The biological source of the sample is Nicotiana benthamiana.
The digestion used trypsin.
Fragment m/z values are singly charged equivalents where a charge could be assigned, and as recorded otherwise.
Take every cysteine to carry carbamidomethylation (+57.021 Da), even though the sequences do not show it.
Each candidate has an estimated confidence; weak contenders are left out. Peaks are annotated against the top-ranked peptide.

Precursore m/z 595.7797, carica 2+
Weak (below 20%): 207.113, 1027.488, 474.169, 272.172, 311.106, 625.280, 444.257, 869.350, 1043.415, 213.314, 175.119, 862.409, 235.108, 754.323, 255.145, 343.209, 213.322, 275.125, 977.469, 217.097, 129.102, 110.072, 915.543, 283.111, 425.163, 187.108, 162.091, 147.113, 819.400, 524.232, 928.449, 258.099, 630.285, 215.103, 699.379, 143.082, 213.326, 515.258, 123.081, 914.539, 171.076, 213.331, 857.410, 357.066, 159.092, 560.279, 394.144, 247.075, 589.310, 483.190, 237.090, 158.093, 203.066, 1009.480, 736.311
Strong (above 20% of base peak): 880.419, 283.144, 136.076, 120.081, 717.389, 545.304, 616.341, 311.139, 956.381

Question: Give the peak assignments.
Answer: 880.42 -> y8; 283.14 -> a2; 136.08 -> imm(Y); 120.08 -> imm(F); 717.39 -> y7; 545.30 -> y5; 616.34 -> y6; 311.14 -> b2; 1027.49 -> y9; 474.17 -> b3; 272.17 -> y2; 311.11 -> FM(+31.99) internal; 444.26 -> y4; 175.12 -> y1; 862.41 -> y8-H2O; 255.15 -> y2-NH3; 343.21 -> y3; 283.11 -> FM(+31.99)-CO internal; 699.38 -> y7-H2O; 483.19 -> FM(+31.99)TA internal; 158.09 -> y1-NH3; 1009.48 -> y9-H2O

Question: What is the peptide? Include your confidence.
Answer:
1. YFM(+31.99)TATTAPR [good]

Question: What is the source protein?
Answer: Eukaryotic translation initiation factor 2A (LOC104214969, A0A1U7VMD0, Nicotiana sylvestris), residues 373 to 382; it is shared, with other genes numbering 5.